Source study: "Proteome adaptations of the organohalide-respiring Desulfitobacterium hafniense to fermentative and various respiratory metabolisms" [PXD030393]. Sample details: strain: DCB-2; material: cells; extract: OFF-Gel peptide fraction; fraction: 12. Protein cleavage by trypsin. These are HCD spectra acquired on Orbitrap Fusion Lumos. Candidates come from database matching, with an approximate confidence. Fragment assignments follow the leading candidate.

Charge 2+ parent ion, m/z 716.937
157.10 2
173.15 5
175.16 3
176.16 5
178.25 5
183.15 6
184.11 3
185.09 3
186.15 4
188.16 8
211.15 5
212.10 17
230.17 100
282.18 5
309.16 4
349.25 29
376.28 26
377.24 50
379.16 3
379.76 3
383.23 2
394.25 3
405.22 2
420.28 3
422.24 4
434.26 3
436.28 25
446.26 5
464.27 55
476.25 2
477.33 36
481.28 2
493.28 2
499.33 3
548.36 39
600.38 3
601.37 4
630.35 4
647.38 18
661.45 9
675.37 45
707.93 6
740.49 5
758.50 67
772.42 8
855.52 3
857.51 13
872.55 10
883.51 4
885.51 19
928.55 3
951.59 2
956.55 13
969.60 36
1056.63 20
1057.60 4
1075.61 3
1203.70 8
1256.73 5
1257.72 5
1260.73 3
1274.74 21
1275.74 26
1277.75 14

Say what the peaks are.
230.17  cleaved tag
758.50  y5
464.27  b2
377.24  b1
675.37  b4
548.36  y3
477.33  y2
969.60  y7
349.25  a1
376.28  y1
436.28  a2
1056.63  y8
885.51  b6
647.38  a4
212.10  int. PN
956.55  b7
857.51  a6
872.55  y6
661.45  y4
772.42  b5
707.93  prec-H2O 2+
183.15  int. PL-CO
211.15  int. PL
446.26  b2-H2O
282.18  int. PLA
740.49  y5-H2O
309.16  int. PNP
422.24  int. PNPL
1057.60  b8
855.52  y6-NH3
928.55  a7
184.11  int. PN-CO
185.09  int. SP
379.76  y5 2+
157.10  int. SP-CO
493.28  int. PNPLA
951.59  y7-H2O
383.23  int. PLAT

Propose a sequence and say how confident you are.
[TMT6plex]-FSPNPLATK[TMT6plex] [99%]

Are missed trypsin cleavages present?
It has none.

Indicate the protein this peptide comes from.
Uncharacterized protein (Dhaf_4653, B8FXP9), residues 44 to 52.